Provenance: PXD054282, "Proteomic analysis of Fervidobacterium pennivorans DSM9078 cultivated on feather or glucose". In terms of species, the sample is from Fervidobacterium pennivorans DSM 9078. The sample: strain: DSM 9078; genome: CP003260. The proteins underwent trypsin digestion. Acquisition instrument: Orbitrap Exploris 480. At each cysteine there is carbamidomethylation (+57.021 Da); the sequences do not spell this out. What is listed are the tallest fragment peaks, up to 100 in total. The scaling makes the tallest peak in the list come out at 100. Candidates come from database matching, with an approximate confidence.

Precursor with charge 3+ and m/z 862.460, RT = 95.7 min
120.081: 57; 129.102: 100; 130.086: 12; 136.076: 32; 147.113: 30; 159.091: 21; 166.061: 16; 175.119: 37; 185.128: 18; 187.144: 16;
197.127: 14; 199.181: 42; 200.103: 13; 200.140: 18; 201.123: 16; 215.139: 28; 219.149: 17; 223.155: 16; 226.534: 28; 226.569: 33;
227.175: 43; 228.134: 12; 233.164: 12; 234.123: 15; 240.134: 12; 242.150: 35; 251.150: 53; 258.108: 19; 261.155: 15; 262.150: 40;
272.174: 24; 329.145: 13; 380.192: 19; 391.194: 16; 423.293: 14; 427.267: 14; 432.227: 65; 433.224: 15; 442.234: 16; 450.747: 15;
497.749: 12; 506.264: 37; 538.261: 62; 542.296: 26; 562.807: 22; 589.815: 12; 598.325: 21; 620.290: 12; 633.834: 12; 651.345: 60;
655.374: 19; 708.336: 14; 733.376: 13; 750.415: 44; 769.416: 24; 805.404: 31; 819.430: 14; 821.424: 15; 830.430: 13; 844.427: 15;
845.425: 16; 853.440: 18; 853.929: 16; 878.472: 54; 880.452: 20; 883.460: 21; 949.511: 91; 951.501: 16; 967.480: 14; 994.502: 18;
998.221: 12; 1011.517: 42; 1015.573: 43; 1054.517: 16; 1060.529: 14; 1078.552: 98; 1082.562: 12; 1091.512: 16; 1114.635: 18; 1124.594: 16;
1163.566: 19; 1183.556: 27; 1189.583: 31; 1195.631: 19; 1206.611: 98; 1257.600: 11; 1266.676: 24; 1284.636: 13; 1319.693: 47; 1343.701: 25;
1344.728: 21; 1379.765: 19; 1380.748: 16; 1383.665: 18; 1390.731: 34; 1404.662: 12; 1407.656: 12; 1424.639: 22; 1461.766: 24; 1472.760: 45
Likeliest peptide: KNIADINNQLAALQEAQVIFESR
Reliability: 99%
Modifications: none
Cleavages seen: 19 of 22
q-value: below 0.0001
Observed mass: 2584.358 Da
Cleavage: one end was not made by the enzyme
Order not shown by the fragments: K1-A4
Fragment annotation:
120.081,immonium F
175.119,y1
185.128,int IA
200.103,int AQ
200.140,int NI-CO
228.134,int NI
242.150,int QL
258.108,int QE
262.150,y2
329.145,int QEA
391.194,y3
427.267,b4
433.224,b8-H2O²⁺
442.234,b8²⁺
497.749,b9-NH3²⁺
506.264,b9²⁺
538.261,y4
542.296,b5
562.807,b10²⁺
589.815,b11-NH3²⁺
598.325,b11²⁺
651.345,y5
655.374,b6
750.415,y6
769.416,b7
878.472,y7
883.460,b8
949.511,y8
994.502,b9-NH3
1011.517,b9
1060.529,y9-H2O
1078.552,y9
1124.594,b10
1189.583,y10-NH3
1195.631,b11
1206.611,y10
1266.676,b12
1319.693,y11
1379.765,b13
1390.731,y12
1461.766,y13